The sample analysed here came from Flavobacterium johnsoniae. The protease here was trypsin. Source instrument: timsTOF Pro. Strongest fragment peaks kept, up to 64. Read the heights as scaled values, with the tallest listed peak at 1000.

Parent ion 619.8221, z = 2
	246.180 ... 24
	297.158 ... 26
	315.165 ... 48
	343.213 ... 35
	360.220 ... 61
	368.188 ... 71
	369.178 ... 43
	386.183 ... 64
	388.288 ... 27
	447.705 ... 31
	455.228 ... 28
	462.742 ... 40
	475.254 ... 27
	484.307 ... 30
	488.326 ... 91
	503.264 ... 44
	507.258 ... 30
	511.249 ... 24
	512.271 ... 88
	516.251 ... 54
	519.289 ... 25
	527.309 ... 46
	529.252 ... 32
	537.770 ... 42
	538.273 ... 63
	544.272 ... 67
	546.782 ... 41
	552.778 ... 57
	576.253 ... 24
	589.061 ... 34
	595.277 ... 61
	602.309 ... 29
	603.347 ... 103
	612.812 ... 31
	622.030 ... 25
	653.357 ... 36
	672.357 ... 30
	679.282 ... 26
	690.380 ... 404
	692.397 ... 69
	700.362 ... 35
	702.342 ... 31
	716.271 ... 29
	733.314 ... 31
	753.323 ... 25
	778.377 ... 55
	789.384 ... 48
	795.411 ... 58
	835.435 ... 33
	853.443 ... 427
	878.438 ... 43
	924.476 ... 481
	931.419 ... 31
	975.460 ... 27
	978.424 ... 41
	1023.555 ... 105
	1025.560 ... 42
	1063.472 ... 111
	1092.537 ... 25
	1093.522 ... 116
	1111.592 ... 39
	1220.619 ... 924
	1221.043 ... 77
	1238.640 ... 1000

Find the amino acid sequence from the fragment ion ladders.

Precursor neutral mass is 1237.630 Da (m/z 619.8221, charge state 2+).

y series read C-terminus first; origin at water plus a proton (19.018):
y2 246.180: +227.162 = a gap that may be K + V (this step gives no order)
y3 360.220: +114.040 = N
y4 488.326: +128.106 = K
y5 603.347: +115.021 = D
y6 690.380: +87.033 = S
y7 853.443: +163.063 = Y
y8 924.476: +71.033 = A
y9 1023.555: +99.079 = V
Between the last y ion and the whole peptide (MH+): 215.08 = a gap that may be N + T, or Q + S (this step gives no order)

From the N-terminus, the b series, with one proton (1.007) as its origin:
b(n) 315.165: +314.158 = a gap that may be K + W, or Q + W (this step gives no order)
b(n) 1092.537: +777.372 = a stretch of undetermined residues
Spacing between the final b ion and MH+ minus water: 128.09 = K

Between the cleavages of b 1092.537 and y 246.180, by the precursor mass: 99.07 = V

These singly charged ions give only part of the sequence: <215.08>VAYSDKNVK.

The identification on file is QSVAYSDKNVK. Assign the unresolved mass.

215.08 Da is QS, whose residues add up to 215.091.
The peptide's calculated mass is 1237.630 Da.

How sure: 99%
Assigned peaks: 246.180 y2; 297.158 b3-H2O; 315.165 b3; 360.220 y3; 368.188 b4-H2O; 369.178 b4-NH3; 462.742 y8(2+); 488.326 y4; 503.264 y9-H2O(2+); 512.271 y9(2+); 537.770 b10-H2O(2+); 546.782 y10-H2O(2+); 603.347 y5; 672.357 y6-H2O; 690.380 y6; 733.314 b7-H2O; 835.435 y7-H2O; 853.443 y7; 924.476 y8; 975.460 b9-H2O; 1023.555 y9; 1092.537 b10; 1238.640 precursor